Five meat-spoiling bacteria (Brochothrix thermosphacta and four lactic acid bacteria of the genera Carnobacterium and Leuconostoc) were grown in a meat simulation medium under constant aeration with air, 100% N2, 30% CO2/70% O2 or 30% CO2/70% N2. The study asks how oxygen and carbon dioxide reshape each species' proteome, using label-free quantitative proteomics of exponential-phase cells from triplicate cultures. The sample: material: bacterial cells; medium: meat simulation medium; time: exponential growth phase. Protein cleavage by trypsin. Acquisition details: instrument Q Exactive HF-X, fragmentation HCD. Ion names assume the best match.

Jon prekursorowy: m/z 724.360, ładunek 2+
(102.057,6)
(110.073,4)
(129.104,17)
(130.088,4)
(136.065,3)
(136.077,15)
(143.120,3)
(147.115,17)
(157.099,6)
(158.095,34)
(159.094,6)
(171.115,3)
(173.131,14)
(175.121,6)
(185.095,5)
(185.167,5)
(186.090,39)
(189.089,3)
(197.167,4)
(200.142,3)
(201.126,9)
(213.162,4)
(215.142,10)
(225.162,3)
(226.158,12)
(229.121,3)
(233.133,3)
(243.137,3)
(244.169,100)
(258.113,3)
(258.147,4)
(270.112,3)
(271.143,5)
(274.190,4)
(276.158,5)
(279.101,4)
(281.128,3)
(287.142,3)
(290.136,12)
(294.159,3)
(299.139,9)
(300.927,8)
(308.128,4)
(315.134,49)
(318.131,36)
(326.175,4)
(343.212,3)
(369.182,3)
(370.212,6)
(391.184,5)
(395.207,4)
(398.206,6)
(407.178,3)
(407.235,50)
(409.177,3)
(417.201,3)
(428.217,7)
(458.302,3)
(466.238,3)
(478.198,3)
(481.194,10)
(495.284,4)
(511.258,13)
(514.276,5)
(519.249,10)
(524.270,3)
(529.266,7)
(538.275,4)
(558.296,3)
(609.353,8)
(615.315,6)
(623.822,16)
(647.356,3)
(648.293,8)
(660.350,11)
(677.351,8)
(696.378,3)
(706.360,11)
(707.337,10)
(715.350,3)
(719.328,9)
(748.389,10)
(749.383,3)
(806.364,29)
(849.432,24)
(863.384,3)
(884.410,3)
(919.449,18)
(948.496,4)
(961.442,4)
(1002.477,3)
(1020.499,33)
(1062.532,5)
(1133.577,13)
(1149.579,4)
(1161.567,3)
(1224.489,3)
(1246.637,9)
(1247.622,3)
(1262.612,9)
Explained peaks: 147.115 (y1 +K) | 276.158 (y2 +E) | 391.184 (y3 +D) | 519.249 (y5 +GA) | 648.293 (y6 +E) | 719.328 (y7 +A) | 806.364 (y8 +S) | 919.449 (y9 +I) | 1020.499 (y10 +T) | 1133.577 (y11 +I) | 186.090 (b2 +[+57.0215]-GA) | 315.134 (b3 +E) | 428.217 (b4 +I) | 529.266 (b5 +T) | 129.104 (y1-H2O) | 130.088 (y1-NH3) | 258.147 (y2-H2O) | 1002.477 (y10-H2O) | 558.296 (y11-H2O(2+)) | 511.258 (b5-H2O) | 158.095 (a2) | 287.142 (a3) | 715.350 (prec-H2O(2+)) | 258.113 (AEG internal) | 102.057 (immonium E)
Best candidate: [+57.0215]-GAEITISAEGADEK
Confidence: 0.75
Alternative assignments: something else (0.25)